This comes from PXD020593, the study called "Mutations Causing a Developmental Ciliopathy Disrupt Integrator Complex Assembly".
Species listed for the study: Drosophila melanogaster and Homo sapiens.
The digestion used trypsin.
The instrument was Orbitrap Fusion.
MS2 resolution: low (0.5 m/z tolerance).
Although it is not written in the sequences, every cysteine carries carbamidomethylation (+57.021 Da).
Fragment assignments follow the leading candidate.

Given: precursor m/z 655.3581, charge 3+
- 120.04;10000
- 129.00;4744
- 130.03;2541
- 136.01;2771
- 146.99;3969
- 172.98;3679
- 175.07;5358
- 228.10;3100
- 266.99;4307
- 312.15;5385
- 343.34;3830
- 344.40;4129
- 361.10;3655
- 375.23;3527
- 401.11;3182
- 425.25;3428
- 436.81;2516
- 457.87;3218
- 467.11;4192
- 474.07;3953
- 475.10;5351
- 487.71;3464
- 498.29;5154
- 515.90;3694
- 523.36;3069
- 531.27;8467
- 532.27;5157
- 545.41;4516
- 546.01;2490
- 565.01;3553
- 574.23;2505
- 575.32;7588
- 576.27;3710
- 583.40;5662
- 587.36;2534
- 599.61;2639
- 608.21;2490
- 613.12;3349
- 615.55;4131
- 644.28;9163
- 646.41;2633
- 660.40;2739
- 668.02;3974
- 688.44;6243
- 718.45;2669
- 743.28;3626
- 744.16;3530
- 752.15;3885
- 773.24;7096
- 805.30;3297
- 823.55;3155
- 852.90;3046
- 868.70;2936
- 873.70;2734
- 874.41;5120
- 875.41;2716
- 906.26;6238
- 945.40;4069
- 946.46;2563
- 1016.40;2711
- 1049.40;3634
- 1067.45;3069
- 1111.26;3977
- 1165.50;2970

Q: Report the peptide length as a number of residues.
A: 19 amino acid residues.

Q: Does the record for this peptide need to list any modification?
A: None to report.

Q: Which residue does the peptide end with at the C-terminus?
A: Lysine, symbol K.

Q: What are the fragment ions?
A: {"120.04": "immonium F", "129.00": "y1-H2O", "146.99": "y1", "361.10": "y3", "474.07": "y4", "531.27": "y5", "546.01": "b11++", "644.28": "y6", "743.28": "y7", "852.90": "b17++", "873.70": "y17++", "874.41": "y8", "875.41": "y8 M+1", "906.26": "b9", "945.40": "y9", "946.46": "y9 M+1"}

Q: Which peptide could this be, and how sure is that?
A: FAPGSSEMVIAMVIGLTLK
Probability correct: 0.99
Competing matches: nothing close

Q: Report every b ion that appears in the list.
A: b9, b11 and b17.

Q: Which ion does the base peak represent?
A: The ion observed at m/z 120.04 is immonium F. It represents the immonium ion of phenylalanine.

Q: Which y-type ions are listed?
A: y1, y3, y4, y5, y6, y7, y8, y9 and y17.